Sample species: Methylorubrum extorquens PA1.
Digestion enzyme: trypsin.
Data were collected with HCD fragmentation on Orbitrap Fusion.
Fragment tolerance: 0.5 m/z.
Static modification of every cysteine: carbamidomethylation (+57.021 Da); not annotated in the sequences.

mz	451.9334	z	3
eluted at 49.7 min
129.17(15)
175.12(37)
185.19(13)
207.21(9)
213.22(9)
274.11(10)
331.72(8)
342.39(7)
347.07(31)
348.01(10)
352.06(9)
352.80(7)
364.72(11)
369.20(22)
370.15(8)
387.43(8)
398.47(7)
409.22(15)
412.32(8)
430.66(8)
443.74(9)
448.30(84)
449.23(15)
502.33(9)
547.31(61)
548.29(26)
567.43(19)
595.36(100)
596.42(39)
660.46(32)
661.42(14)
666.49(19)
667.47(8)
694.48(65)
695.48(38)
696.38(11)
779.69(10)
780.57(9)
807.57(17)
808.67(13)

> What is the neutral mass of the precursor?
From (m/z − 1.00728) × 3 we get 1352.778 Da.

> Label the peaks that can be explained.
y1 +R at 175.12, y3 +GD at 347.07, y4 +T at 448.30, y5 +V at 547.31, y6 +L at 660.46, b3 +RLV at 369.20, b3++ at 185.19, b5 +PE at 595.36, b6 +V at 694.48, b7 +L at 807.57, a1 at 129.17, b3 isotope at 370.15, y4 isotope at 449.23, y5 isotope at 548.29, b5 isotope at 596.42, y6 isotope at 661.42, b6 isotope at 695.48

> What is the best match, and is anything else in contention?
RLVPEVLVTGDR
Est. probability: 99%

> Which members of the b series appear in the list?
b3, b5, b6 and b7.

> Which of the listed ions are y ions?
y1, y3, y4, y5 and y6.